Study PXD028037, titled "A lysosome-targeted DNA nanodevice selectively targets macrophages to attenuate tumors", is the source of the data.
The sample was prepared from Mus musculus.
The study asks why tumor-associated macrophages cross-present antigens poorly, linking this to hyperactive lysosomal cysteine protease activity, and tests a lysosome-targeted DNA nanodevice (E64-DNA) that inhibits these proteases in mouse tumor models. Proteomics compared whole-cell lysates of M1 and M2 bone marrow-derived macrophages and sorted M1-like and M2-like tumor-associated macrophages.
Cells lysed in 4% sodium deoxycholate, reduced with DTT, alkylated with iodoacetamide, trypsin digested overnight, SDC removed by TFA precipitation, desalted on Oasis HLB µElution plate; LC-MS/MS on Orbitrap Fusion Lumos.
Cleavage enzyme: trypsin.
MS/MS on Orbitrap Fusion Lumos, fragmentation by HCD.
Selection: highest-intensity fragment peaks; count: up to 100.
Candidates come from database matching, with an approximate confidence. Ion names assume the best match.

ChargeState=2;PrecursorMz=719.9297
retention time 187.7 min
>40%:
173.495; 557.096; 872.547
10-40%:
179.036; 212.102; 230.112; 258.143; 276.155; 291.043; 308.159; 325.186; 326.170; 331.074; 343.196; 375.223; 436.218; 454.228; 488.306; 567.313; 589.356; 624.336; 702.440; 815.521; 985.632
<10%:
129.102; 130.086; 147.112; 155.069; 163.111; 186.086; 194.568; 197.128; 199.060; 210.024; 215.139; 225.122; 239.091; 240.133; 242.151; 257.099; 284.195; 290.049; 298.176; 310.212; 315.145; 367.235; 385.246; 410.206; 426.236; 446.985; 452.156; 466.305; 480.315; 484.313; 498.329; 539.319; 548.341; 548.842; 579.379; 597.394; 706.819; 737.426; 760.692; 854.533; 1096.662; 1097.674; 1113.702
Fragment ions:
147.112 → y1 +K
276.155 → y2 +E
375.223 → y3 +V
488.306 → y4 +L
589.356 → y5 +T
702.440 → y6 +L
815.521 → y7 +L
872.547 → y8 +G
985.632 → y9 +L
1113.702 → y10 +Q
225.122 → b2 +[-17.0265]-QL
326.170 → b3 +T
454.228 → b4 +Q
567.313 → b5 +L
624.336 → b6 +G
737.426 → b7 +L
129.102 → y1-H2O
130.086 → y1-NH3
258.143 → y2-H2O
854.533 → y8-H2O
484.313 → y9-H2O++
1096.662 → y10-NH3
548.341 → y10-H2O++
548.842 → y10-NH3++
308.159 → b3-H2O
436.218 → b4-H2O
197.128 → a2
298.176 → a3
426.236 → a4
539.319 → a5
212.102 → internal TQ-H2O
215.139 → internal LT
230.112 → internal TQ
242.151 → internal QL
284.195 → internal LGL
325.186 → internal LTQ-H2O
343.196 → internal LTQ
385.246 → internal GLLT
1097.674 → y10-NH3 isotope
Best hit: [-17.0265]-QLTQLGLLTLVEK
P(correct): 0.99
Modifications: cyclisation to pyroglutamate on the N-terminus; Mass error: +0.4 ppm; Bond coverage: 11 of 12; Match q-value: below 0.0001; Organism: Mus musculus